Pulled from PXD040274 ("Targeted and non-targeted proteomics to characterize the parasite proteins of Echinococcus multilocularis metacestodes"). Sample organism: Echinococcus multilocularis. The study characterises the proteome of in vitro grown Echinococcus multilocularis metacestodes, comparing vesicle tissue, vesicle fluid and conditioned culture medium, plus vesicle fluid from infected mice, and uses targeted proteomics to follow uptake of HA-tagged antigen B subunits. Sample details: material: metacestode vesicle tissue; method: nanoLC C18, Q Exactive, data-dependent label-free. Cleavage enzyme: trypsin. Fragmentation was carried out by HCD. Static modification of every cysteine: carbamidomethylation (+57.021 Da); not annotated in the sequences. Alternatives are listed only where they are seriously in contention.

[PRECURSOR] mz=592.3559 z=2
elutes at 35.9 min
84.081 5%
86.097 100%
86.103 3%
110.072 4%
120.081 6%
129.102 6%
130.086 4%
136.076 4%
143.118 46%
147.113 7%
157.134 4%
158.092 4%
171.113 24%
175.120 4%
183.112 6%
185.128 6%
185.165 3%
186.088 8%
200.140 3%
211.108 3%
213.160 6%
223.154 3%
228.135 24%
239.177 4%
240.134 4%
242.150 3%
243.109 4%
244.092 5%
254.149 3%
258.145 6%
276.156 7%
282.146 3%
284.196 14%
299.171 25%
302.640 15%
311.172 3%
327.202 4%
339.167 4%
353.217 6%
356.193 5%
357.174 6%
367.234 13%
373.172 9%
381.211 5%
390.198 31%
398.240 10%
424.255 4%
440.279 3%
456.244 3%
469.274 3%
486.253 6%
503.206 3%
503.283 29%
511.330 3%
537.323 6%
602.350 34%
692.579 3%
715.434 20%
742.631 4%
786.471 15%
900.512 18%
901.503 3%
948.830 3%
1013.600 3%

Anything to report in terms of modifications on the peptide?
None.

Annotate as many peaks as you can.
147.11 is y1, 276.16 is y2, 390.20 is y3, 503.28 is y4, 602.35 is y5, 715.43 is y6, 786.47 is y7, 900.51 is y8, 1013.60 is y9, 171.11 is b2, 284.20 is b3, 398.24 is b4, 469.27 is b5, 129.10 is y1-H2O, 130.09 is y1-NH3, 258.15 is y2-H2O, 373.17 is y3-NH3, 486.25 is y4-NH3, 381.21 is b4-NH3, 143.12 is a2, 157.13 is internal AI-CO, 158.09 is internal NA-CO, 185.13 is internal AI, 185.17 is internal IV-CO, 186.09 is internal NA, 200.14 is internal LN-CO, 213.16 is internal IV, 228.14 is internal LN, 244.09 is internal NE, 299.17 is internal LNA, 327.20 is internal VIN, 339.17 is internal INE-H2O, 357.17 is internal INE, 456.24 is internal VINE, 84.08 is imm. K-NH3, 86.10 is imm. L/I

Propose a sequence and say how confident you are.
* GLLNAIVINEK (99%)

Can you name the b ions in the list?
b2, b3, b4 and b5.